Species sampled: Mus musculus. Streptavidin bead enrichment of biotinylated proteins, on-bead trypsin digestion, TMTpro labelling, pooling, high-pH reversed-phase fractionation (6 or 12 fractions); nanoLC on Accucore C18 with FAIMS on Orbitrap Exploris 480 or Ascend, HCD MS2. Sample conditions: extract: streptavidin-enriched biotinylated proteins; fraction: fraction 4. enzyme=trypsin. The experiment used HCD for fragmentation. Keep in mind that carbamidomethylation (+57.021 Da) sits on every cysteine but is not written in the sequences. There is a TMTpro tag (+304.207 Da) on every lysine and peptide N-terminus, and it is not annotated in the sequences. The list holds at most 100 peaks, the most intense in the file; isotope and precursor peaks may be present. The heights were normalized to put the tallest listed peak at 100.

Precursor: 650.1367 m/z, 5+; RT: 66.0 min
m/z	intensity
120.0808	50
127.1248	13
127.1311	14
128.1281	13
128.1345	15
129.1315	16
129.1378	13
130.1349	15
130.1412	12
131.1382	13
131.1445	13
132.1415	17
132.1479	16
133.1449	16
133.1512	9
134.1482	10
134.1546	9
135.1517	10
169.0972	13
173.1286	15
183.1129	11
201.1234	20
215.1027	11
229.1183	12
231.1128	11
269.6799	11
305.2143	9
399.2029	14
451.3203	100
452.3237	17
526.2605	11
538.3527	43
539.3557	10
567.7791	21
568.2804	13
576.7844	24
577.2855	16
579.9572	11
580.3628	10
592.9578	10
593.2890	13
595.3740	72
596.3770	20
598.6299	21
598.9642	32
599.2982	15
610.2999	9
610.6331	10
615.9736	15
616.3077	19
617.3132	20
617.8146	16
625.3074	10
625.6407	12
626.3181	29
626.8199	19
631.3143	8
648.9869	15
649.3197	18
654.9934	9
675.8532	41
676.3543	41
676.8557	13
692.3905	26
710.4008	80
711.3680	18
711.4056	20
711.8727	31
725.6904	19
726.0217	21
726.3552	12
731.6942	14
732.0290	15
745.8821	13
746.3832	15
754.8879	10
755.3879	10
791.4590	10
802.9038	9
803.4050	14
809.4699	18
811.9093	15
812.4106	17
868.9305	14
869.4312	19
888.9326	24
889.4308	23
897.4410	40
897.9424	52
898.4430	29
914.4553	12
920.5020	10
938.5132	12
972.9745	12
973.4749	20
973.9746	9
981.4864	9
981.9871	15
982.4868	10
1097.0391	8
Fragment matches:
m/z 451.3203: y1
m/z 538.3527: y2
m/z 269.6799: y2^2
m/z 595.3740: y3
m/z 710.4008: y4
m/z 809.4699: y5
m/z 938.5132: y6
m/z 914.4553: b5
m/z 526.2605: b6^2
m/z 576.7844: b7^2
m/z 626.3181: b8^2
m/z 675.8532: b9^2
m/z 711.3680: b10^2
m/z 754.8879: b11^2
m/z 811.9093: b12^2
m/z 868.9305: b13^2
m/z 897.4410: b14^2
m/z 598.6299: b14^3
m/z 981.4864: b16^2
m/z 692.3905: y4-H2O
m/z 791.4590: y5-H2O
m/z 920.5020: y6-H2O
m/z 567.7791: b7-H2O^2
m/z 617.3132: b8-H2O^2
m/z 745.8821: b11-H2O^2
m/z 802.9038: b12-H2O^2
m/z 888.9326: b14-NH3^2
m/z 972.9745: b16-NH3^2
m/z 1097.0391: b18-NH3^2
m/z 169.0972: int(PA)
m/z 173.1286: int(TV-CO)
m/z 183.1129: int(TV-H2O)
m/z 201.1234: int(TV)
m/z 215.1027: int(VD)
m/z 229.1183: int(VE)
m/z 120.0808: immonium F
m/z 305.2143: intact tag
m/z 127.1248: reporter
m/z 127.1311: reporter
m/z 128.1281: reporter
m/z 128.1345: reporter
m/z 129.1315: reporter
m/z 129.1378: reporter
m/z 130.1349: reporter
m/z 130.1412: reporter
m/z 131.1382: reporter
m/z 131.1445: reporter
m/z 132.1415: reporter
m/z 132.1479: reporter
m/z 133.1449: reporter
m/z 133.1512: reporter
m/z 134.1482: reporter
m/z 134.1546: reporter
m/z 135.1517: reporter
m/z 452.3237: y1+i
m/z 539.3557: y2+i
m/z 568.2804: b7-H2O^2+i
m/z 577.2855: b7^2+i
m/z 596.3770: y3+i
m/z 598.9642: b14^3+i
m/z 599.2982: b14^3+2i
m/z 617.8146: b8-H2O^2+i
m/z 626.8199: b8^2+i
m/z 676.3543: b9^2+i
m/z 676.8557: b9^2+2i
m/z 711.4056: y4+i
m/z 711.8727: b10^2+i
m/z 746.3832: b11-H2O^2+i
m/z 755.3879: b11^2+i
m/z 803.4050: b12-H2O^2+i
m/z 812.4106: b12^2+i
m/z 869.4312: b13^2+i
m/z 889.4308: b14-NH3^2+i
m/z 897.9424: b14^2+i
m/z 898.4430: b14^2+2i
m/z 973.4749: b16-NH3^2+i
m/z 973.9746: b16-NH3^2+2i
m/z 981.9871: b16^2+i
m/z 982.4868: b16^2+2i
Interpretation: LHDEDHTVVASNNGPAFTVEVDGSK
Certainty: very strong, 99%
Lower-ranked matches: none
PTMs: only the fixed ones
Elemental formula: C128[13C]14H222N34[15N]4O48
Precursor mass error: +0.7 ppm
Protein: Propionyl-CoA carboxylase alpha chain, mitochondrial (Pcca, Q91ZA3)
Position in protein: 561-585
Precursor neutral mass: 3245.647 Da